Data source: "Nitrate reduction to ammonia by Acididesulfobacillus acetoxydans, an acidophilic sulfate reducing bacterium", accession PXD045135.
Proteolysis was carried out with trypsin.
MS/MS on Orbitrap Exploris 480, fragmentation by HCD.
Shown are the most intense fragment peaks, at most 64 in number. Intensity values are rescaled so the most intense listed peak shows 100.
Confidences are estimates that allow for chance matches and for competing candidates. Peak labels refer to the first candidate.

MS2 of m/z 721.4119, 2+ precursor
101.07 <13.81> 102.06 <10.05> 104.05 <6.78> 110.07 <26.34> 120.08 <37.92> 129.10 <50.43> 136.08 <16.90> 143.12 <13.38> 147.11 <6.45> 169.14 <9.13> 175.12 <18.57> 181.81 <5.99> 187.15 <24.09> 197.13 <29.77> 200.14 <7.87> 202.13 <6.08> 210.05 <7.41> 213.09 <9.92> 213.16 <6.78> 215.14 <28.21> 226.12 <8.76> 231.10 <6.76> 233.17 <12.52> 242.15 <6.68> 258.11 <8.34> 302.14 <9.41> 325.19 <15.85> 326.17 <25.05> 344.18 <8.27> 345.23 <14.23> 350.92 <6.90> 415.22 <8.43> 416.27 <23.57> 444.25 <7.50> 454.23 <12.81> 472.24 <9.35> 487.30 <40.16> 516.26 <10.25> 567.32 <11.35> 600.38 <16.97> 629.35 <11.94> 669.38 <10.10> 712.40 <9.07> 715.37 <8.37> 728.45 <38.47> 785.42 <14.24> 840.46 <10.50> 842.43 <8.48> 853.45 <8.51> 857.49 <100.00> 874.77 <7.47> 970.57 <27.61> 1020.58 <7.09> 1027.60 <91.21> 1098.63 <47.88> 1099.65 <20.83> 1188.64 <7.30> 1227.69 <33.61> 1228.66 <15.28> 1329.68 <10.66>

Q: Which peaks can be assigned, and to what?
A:
175.12: y1
345.23: y3
416.27: y4
487.30: y5
600.38: y6
728.45: y7
857.49: y8
970.57: y9
1027.60: y10
1098.63: y11
1227.69: y12
215.14: b2
344.18: b3
415.22: b4
472.24: b5
842.43: b8
840.46: y8-NH3
197.13: b2-H2O
326.17: b3-H2O
454.23: b5-H2O
567.32: b6-H2O
187.15: a2
444.25: a5
712.40: parent-H2O++
213.09: internal-TE-H2O
231.10: internal-TE
242.15: internal-QL
258.11: internal-EQ
302.14: internal-TEA
101.07: imm Q
102.06: imm E

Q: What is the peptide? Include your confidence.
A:
- LTEAGIEQLAAGLR - 0.99

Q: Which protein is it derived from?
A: Gamma-glutamyl phosphate reductase (proA, A0A8S0WG84), residues 72 to 85.

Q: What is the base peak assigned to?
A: Ion: y8. m/z: 857.49. Corresponds to the last 8 residues (EQLAAGLR), charge 1+.

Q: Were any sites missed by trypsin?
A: Count: 0.

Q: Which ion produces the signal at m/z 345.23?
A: Assignment for m/z 345.23: y3, i.e. the last 3 residues (GLR), charge 1+.